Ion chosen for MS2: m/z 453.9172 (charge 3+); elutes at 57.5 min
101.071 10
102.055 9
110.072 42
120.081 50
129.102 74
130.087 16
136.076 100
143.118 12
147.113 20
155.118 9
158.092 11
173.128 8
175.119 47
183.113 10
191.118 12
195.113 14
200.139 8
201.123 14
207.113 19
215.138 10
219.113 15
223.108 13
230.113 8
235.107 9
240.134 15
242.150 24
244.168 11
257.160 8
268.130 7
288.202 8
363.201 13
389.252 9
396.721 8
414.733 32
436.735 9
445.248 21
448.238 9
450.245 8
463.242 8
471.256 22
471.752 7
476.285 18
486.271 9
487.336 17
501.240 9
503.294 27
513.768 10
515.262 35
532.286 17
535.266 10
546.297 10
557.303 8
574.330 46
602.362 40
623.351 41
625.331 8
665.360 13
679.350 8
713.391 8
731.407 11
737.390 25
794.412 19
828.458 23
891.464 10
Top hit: KAFANPEDALKR
Chance of being right: 0.99
Alternatives: none
Modifications: none
Precursor error: -0.6 ppm
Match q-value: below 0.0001
Protein match: Prostaglandin E synthase (Ptges, Q9JM51)
Measured neutral mass: 1358.730 Da
Order not fixed by the main ion series: K1-A2, F3-A4, A9-K11
Fragment annotation:
101.071 10 ?
102.055 9 imm(E)
110.072 42 ?
120.081 50 imm(F)
129.102 74 ?
130.087 16 ?
136.076 100 ?
143.118 12 ?
147.113 20 ?
155.118 9 ?
158.092 11 y1-NH3
173.128 8 ?
175.119 47 y1
183.113 10 b2-NH3
191.118 12 ?
195.113 14 ?
200.139 8 b2
201.123 14 ?
207.113 19 ?
215.138 10 ?
219.113 15 ?
223.108 13 ?
230.113 8 ?
235.107 9 ?
240.134 15 ?
242.150 24 ?
244.168 11 y4^2
257.160 8 ?
268.130 7 ?
288.202 8 ?
363.201 13 ?
389.252 9 ?
396.721 8 ?
414.733 32 y7^2
436.735 9 ?
445.248 21 ?
448.238 9 precursor-NH3^3
450.245 8 ?
463.242 8 y8-NH3^2
471.256 22 ?
471.752 7 y8^2
476.285 18 ?
486.271 9 ?
487.336 17 y4
501.240 9 ?
503.294 27 ?
513.768 10 ?
515.262 35 b5-NH3
532.286 17 b5
535.266 10 ?
546.297 10 ?
557.303 8 ?
574.330 46 ?
602.362 40 y5
623.351 41 ?
625.331 8 ?
665.360 13 ?
679.350 8 ?
713.391 8 y6-H2O
731.407 11 y6
737.390 25 ?
794.412 19 ?
828.458 23 y7
891.464 10 ?
Likely interfering peptide: IQTQPGYANTLR (3+, m/z 454.58): b2 (242.150), y2 (288.202), y3 (389.252), b4 (471.256), y4 (503.294), y5 (574.330), b6 (625.331), y6 (737.390), y7 (794.412), y8 (891.464)

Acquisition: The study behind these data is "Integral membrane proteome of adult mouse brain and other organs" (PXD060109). In terms of species, the sample is from Mus musculus. Sample conditions: genotype: wild type; material: bladder; extract: integral membrane fraction (carbonate-extracted); time: adult. Enzyme used for proteolysis: trypsin.